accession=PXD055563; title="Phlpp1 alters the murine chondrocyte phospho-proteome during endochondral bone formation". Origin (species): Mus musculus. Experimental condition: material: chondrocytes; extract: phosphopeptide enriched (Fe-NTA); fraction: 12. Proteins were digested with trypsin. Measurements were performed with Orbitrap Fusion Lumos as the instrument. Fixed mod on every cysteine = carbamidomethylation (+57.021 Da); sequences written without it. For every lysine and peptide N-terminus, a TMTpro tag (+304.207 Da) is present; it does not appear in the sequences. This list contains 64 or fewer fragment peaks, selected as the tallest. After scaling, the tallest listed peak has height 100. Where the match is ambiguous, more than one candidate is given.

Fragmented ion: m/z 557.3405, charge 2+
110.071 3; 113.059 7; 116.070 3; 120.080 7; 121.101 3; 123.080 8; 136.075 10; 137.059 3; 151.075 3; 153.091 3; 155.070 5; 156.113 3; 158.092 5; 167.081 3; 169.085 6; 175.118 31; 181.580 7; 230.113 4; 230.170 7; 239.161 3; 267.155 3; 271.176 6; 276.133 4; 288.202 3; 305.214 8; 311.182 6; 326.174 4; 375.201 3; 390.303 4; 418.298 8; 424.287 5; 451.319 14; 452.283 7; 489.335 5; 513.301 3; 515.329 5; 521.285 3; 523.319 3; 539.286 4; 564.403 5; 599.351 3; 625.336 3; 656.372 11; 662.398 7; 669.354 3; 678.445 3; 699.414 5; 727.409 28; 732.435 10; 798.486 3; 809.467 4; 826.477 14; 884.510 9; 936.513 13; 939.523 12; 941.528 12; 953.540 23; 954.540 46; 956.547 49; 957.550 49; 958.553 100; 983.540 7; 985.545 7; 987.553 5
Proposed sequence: FFGAVLR (99%)
Modified residues: only the fixed ones
Molecular formula: C48[13C]7H85N11[15N]2O11
Calculated mass: 1112.6667 Da
Intensity explained: 24%
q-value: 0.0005
Stretches of unproven order: none
Peak identities: 120.08 imm F | 158.09 y1-NH3 | 175.12 y1 | 271.18 y2-NH3 | 276.13 internal-FGA | 288.20 y2 | 305.21 intact tag | 375.20 internal-FGAV | 424.29 a1 | 452.28 b1 | 515.33 y5 | 599.35 b2 | 656.37 b3 | 662.40 y6 | 699.41 a4 | 727.41 b4 | 798.49 a5 | 826.48 b5